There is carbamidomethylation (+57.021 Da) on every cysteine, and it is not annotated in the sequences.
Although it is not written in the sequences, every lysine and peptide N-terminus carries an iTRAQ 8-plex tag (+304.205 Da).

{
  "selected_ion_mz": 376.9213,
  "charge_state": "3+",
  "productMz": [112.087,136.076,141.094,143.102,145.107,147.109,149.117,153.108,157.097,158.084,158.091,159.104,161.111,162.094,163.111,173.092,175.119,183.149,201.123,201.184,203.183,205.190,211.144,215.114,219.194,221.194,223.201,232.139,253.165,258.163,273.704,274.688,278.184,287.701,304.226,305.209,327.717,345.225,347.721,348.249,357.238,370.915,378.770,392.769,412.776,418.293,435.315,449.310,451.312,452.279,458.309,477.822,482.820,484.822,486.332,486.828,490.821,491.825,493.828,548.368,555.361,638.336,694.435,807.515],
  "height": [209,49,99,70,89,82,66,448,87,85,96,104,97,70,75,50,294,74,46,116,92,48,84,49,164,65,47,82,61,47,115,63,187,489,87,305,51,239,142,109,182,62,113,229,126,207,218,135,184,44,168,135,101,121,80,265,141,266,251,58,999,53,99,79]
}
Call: IRPLLGR
ID confidence: almost certain, 99%
Modifications: only the fixed ones | Precursor error: -2.2 ppm | Explained intensity: 47% | From protein: ABC transporter domain-containing protein (PTTT1_LOCUS1340, A0A8J9X2D8) | Species: Phaeodactylum tricornutum | Precursor neutral mass: 1127.742 Da | Order taken from the database: none
Annotated peaks:
mz,ion
112.087,R-NH3 immonium
158.091,y1-NH3
175.119,y1
183.149,PL-CO internal
211.144,PL internal
215.114,y2-NH3
232.139,y2
278.184,y5(2+)
287.701,b2(2+)
305.209,whole tag
327.717,b3-NH3(2+)
345.225,y3
347.721,y6-NH3(2+)
370.915,parent-H2O(3+)
392.769,b4(2+)
418.293,b1
449.310,b5(2+)
458.309,y4
477.822,b6(2+)
555.361,y5
694.435,y6-NH3

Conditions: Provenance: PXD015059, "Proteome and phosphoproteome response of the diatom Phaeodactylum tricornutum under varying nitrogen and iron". Sampled organism(s): Phaeodactylum tricornutum. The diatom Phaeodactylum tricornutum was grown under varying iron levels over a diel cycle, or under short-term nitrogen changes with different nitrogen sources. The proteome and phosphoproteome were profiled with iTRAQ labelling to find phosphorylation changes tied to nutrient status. Experimental condition: material: cells. The proteins had been digested by trypsin. The instrument was LTQ Orbitrap Velos.